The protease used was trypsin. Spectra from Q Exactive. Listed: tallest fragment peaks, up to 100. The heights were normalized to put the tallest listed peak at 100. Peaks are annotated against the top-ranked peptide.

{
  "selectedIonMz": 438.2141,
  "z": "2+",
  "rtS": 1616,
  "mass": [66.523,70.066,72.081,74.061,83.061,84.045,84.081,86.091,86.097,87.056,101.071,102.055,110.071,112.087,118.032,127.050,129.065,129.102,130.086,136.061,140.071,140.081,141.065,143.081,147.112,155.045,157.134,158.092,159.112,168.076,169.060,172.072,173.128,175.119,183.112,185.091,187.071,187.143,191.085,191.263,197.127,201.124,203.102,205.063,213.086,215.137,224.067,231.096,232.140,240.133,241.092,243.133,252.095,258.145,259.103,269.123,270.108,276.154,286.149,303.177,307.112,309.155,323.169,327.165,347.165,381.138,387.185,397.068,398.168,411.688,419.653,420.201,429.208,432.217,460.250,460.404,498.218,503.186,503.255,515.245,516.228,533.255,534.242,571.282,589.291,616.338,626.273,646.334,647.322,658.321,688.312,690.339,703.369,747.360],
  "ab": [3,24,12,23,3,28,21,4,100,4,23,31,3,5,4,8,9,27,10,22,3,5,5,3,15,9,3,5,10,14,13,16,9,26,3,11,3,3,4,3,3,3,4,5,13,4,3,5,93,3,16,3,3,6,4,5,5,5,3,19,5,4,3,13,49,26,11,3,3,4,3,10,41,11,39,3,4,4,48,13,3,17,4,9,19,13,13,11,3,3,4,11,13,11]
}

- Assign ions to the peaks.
  imm(L/I) 86.097; y2 232.140; y3 347.165; p-H2O++ 429.208; y4 460.250; imm(E) 102.055; imm(E-H2O) 84.045; y1 175.119; a1 101.071; imm(T) 74.061; y5 589.291; b2-H2O 168.076; b6-H2O 626.273; b2-NH3 169.060; internal TE-H2O 213.086; y6 690.339; y7 747.360; y5-H2O 571.282; a2 158.092; imm(R-NH3) 112.087; b3-NH3 270.108; b3-H2O 269.123; internal TE 231.096; internal TE-CO 203.102; internal EI-CO 215.137; internal EI 243.133; b4-H2O 398.168

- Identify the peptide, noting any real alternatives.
  QGTEIDGR, probability 99%

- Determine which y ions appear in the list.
  y1, y2, y3, y4, y5, y6 and y7.

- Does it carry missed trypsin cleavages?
  Missed sites: 0.

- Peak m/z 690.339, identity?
  The m/z 690.339 peak is y6, meaning the last 6 residues (TEIDGR), charge 1+.